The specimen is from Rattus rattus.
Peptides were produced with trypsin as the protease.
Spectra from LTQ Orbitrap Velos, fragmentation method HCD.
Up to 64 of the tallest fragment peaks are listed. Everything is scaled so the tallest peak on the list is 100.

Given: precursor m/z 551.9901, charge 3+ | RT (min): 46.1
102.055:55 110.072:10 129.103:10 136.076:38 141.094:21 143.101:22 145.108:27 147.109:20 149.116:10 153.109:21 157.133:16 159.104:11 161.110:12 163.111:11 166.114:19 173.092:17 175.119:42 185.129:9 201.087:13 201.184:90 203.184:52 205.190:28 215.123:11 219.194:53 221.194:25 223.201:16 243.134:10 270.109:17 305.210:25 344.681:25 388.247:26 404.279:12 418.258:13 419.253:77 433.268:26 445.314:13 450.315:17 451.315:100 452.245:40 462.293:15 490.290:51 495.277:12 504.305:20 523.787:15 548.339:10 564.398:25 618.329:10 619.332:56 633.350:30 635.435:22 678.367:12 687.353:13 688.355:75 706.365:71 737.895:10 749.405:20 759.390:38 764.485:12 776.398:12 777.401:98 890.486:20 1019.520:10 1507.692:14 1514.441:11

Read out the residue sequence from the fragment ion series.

The precursor, m/z 551.9901 with charge state 3+, has neutral mass 1652.948 Da.

Starting from water plus a proton (19.018), the y series reads from the C-terminus:
y1 451.315: +432.297 = K(+304.21)
y2 564.398: +113.083 = L/I
y3 635.435: +71.037 = A
y4 764.485: +129.050 = E
Remaining mass between the last y ion and MH+: 889.47 = a gap, left open

The b-ion series, read from the N-terminus, with a start of 1.007 (one proton):
b1 419.253: +418.246 = N with the terminal +304.21
b2 490.290: +71.037 = A
b3 619.332: +129.042 = E
b4 706.365: +87.033 = S
b5 777.401: +71.036 = A
b6 890.486: +113.085 = L/I
b7 1019.520: +129.034 = E
From: last b ion; to: whole peptide (MH+ - H2O); difference: 616.43 = a gap, left open

The matching peptide is (+304.21)-NAESAIEALK(+304.21); 1652.956 Da is its calculated mass. Caveat: nothing in these steps tells L from I.

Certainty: firm, 99%
Interpreted peaks: 451.315 y1, 564.398 y2, 635.435 y3, 764.485 y4, 419.253 b1, 490.290 b2, 619.332 b3, 706.365 b4, 777.401 b5, 890.486 b6, 1019.520 b7, 688.355 b4-H2O, 759.390 b5-H2O, 462.293 a2, 678.367 a4, 749.405 a5, 102.055 imm(E), 305.210 whole tag